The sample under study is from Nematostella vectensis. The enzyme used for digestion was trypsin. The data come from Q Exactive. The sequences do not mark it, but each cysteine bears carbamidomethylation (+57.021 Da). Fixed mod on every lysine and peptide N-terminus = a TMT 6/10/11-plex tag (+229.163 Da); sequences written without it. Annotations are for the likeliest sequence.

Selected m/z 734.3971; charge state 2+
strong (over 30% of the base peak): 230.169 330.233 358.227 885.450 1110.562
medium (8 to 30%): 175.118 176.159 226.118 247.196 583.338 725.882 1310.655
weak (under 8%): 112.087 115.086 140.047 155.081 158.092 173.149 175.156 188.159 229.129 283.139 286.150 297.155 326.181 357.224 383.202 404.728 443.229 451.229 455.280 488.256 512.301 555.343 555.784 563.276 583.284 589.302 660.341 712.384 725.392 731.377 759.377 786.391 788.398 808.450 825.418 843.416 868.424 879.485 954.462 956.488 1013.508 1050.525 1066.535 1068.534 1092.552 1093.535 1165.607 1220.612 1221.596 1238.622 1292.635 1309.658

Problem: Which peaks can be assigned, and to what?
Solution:
y1 +R	175.118
y6	488.256
y7 +T	589.302
y8 +A	660.341
y9 +A	731.377
y10 +G	788.398
y11 +P	885.450
y11 2+	443.229
y12 +A	956.488
y13 +G	1013.508
y14 +P	1110.562
y14 2+	555.784
b1 +Q	358.227
b2 +P	455.280
b3 +G	512.301
b4 +A	583.338
b7 +PGA	808.450
b8 +A	879.485
b12	1165.607
y1-NH3	158.092
y2-NH3	229.129
y3-NH3	286.150
y11-NH3	868.424
y14-H2O	1092.552
y14-NH3	1093.535
a1	330.233
a4	555.343
p-H2O 2+	725.392
p-NH3 2+	725.882
int. PG	155.081
int. PGA	226.118
int. GAPG	283.139
int. APGA	297.155
int. PGAPGA	451.229
immonium R-NH3	112.087
intact tag	230.169

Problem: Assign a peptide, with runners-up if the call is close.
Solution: QPGAPGAATGGAGAR, 0.99